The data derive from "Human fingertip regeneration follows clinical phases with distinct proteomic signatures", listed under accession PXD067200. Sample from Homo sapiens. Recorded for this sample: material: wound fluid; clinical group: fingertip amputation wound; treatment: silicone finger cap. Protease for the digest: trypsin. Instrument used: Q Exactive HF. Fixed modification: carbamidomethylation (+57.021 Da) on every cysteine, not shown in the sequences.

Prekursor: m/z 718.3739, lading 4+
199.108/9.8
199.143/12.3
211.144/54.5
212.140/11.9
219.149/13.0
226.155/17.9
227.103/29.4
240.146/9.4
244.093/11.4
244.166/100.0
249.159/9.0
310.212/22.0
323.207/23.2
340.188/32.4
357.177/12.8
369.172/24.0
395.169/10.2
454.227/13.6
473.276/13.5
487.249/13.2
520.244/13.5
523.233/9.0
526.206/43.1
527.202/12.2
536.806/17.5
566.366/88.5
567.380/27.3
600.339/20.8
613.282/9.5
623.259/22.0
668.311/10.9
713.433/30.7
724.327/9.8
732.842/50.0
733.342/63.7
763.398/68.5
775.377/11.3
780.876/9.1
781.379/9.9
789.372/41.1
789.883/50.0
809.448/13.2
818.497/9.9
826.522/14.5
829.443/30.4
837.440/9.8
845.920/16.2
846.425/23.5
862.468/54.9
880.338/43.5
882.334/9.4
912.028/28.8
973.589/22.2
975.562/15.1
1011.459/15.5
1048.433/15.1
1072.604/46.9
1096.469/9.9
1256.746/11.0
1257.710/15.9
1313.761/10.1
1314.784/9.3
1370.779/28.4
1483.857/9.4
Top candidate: (+26)-THTCPPCPAPELLGGPSVFLFPPKPK
Posterior probability: 85%
Other contenders: other [15%]
Precursor mass error: +0.2 ppm
Matched intensity: 36%
Cleavages seen: 13 of 25
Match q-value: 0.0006
Order taken from the database: T1-C4, P6-C7, P8-A9, P10-L12, P16-V18, P22-K24, P25-K26
Fragment matches: 244.17 -> y(2); 566.37 -> y(5); 880.34 -> b(7); 526.21 -> b(4); 340.19 -> internal PEL; 713.43 -> y(6); 912.03 -> y(17)++; 1370.78 -> y(13); 323.21 -> internal PPK; 973.59 -> y(8); 623.26 -> b(5); 226.16 -> y(2)-H2O; 1048.43 -> b(9); 826.52 -> y(7); 1256.75 -> y(11); 1313.76 -> y(12); 1483.86 -> y(14); 523.23 -> internal PPCPA